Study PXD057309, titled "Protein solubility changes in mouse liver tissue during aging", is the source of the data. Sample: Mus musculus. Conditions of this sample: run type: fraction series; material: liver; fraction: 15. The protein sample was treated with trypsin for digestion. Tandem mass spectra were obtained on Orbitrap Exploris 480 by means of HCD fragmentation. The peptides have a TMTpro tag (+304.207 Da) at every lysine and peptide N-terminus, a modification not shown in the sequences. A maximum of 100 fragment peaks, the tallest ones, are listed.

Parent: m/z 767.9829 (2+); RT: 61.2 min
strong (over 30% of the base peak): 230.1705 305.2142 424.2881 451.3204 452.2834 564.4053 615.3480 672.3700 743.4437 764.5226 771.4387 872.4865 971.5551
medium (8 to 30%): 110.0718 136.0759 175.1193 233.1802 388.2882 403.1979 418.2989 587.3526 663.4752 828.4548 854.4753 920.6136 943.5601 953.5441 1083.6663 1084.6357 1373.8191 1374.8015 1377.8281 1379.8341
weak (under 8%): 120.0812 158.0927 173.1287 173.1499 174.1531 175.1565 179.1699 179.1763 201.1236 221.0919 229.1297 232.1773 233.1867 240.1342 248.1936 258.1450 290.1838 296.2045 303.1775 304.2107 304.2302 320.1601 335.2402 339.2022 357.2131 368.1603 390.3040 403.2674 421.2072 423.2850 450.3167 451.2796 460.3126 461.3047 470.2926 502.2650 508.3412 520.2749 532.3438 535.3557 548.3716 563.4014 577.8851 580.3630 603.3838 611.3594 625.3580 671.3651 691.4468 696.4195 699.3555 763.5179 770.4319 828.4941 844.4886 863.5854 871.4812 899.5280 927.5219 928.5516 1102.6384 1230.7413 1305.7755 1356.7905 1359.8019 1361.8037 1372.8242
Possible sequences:
- FYGVTVLK 99%
Modified residues: only the fixed ones
Theoretical neutral mass: 1533.9416 Da
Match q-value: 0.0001
Species: Mus musculus
Assignments:
m/z 120.0812: F immonium
m/z 136.0759: Y immonium
m/z 173.1287: int. VT-CO
m/z 201.1236: int. VT
m/z 221.0919: int. YG
m/z 240.1342: int. GVT-H2O
m/z 258.1450: int. GVT
m/z 305.2142: cleaved tag
m/z 320.1601: int. YGV
m/z 357.2131: int. GVTV
m/z 421.2072: int. YGVT
m/z 424.2881: a1
m/z 451.3204: y1
m/z 452.2834: b1
m/z 564.4053: y2
m/z 587.3526: a2
m/z 615.3480: b2
m/z 663.4752: y3
m/z 672.3700: b3
m/z 743.4437: a4
m/z 764.5226: y4
m/z 771.4387: b4
m/z 844.4886: a5
m/z 854.4753: b5-H2O
m/z 863.5854: y5
m/z 872.4865: b5
m/z 920.6136: y6
m/z 943.5601: a6
m/z 953.5441: b6-H2O
m/z 971.5551: b6
m/z 1084.6357: b7